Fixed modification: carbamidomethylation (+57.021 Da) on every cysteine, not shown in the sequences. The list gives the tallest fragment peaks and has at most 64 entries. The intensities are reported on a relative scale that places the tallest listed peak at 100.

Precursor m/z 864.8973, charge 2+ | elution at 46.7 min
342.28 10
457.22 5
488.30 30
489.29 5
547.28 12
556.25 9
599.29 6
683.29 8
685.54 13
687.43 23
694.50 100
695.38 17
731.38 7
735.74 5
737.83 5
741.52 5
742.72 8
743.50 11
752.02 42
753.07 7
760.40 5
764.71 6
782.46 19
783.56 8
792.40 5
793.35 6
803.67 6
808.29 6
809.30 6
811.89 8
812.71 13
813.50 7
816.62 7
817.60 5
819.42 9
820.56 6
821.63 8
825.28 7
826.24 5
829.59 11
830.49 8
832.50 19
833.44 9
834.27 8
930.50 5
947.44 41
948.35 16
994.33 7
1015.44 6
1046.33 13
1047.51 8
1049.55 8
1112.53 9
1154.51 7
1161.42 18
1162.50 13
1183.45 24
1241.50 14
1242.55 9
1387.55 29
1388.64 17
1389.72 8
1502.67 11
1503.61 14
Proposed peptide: LLDPEDVDTNEPDEK (99%)
Elemental formula: C72H113N17O32; Calculated monoisotopic mass: 1727.7738 Da; Cleavages seen: 9 of 14; Protein: Short stop, isoform H (shot, A1Z9J3); Position in protein: 299-313; Species: Drosophila melanogaster; Observed mass: 1727.780 Da; Stretches of unproven order: P4-E5, P12-K15
Ion assignments:
y4	488.30
y6 +NE	731.38
y7 +T	832.50
y8 +D	947.44
y9 +V	1046.33
y10 +D	1161.42
y12 +PE	1387.55
y12^2+	694.50
y13 +D	1502.67
y13^2+	752.02
b3 +LLD	342.28
b6 +PED	683.29
b7 +V	782.46
b10 +DTN	1112.53
b11 +E	1241.50
y5-H2O	599.29
y8-NH3	930.50
y12-H2O^2+	685.54
y4 isotope	489.29
b7 isotope	783.56
y7 isotope	833.44
y8 isotope	948.35
y9 isotope	1047.51
y10 isotope	1162.50
b11 isotope	1242.55
y12 isotope	1388.64

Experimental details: The sample was obtained from Drosophila melanogaster. Sample conditions: material: brain (adult neurons); genotype: elavGS-driven polyPR (90-100 repeats) with GSTAP tag; treatment: bait: polyPR; extract: tandem affinity purification (GSTAP). Proteins were cut into peptides with trypsin. Instrument and fragmentation method: LTQ Orbitrap Velos, CID. Expect fragment mass errors of up to 0.5 m/z.